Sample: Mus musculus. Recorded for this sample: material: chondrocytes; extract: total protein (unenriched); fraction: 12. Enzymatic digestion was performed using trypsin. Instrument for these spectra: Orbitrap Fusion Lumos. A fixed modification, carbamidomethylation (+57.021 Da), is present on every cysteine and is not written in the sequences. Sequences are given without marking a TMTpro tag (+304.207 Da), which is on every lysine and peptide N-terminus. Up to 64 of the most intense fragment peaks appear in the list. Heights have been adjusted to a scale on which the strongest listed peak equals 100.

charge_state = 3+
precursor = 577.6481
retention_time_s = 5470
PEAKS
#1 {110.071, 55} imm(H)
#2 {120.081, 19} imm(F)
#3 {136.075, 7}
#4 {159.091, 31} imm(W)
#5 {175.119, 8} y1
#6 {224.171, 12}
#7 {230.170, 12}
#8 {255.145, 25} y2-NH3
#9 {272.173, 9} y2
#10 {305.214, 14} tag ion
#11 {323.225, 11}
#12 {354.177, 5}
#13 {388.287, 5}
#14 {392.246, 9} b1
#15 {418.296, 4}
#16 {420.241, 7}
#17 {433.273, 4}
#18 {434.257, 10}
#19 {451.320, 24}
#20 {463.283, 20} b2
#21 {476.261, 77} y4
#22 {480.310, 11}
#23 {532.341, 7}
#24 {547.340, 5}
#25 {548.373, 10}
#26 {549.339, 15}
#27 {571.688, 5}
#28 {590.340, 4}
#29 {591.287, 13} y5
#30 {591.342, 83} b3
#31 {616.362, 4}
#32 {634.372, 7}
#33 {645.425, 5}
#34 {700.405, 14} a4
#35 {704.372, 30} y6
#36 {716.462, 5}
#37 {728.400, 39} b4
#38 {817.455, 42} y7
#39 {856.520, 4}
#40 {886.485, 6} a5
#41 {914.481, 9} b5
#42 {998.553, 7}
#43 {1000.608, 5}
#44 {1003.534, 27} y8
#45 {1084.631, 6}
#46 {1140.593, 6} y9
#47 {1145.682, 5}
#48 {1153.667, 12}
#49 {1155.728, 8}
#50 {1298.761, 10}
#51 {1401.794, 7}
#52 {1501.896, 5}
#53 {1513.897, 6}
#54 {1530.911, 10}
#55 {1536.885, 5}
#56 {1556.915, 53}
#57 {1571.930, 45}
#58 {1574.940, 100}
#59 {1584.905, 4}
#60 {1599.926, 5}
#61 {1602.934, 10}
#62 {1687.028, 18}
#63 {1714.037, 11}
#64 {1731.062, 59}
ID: SAQHWLLDGFPR [secure, 99%]
PTMs: only the fixed ones; Bonds covered: 10 of 11; Protein match: Adenylate kinase 4, mitochondrial (Ak4, Q9WUR9); Species: Mus musculus; Measured neutral mass: 1729.922 Da; Order not shown by the fragments: G9-F10